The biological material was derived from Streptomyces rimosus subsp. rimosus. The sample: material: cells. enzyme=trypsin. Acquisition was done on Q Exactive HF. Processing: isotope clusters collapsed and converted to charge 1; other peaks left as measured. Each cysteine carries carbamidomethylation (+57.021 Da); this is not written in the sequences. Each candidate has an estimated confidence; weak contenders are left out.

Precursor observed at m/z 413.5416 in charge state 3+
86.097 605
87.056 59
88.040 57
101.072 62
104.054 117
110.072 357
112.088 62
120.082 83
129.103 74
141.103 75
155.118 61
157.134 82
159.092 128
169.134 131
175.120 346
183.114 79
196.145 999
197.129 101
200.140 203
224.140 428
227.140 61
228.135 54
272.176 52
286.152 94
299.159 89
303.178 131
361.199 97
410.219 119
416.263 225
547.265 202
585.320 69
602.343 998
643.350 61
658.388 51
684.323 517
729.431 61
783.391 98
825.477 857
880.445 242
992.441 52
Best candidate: NLMPVHGEWR
Confidence in the match: 99%
PTMs: none
Explained intensity: 37%
Bond coverage: 7 of 9
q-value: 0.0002
Species: Streptomyces rimosus
Order not fixed by the main ion series: N1-L2, G7-E8
Marked peaks: 175.120 -> y1, 361.199 -> y2, 547.265 -> y4, 684.323 -> y5, 783.391 -> y6, 880.445 -> y7, 228.135 -> b2, 87.056 -> a1, 200.140 -> a2, 86.097 -> imm. L/I, 104.054 -> imm. M, 110.072 -> imm. H, 112.088 -> imm. R-NH3, 159.092 -> imm. W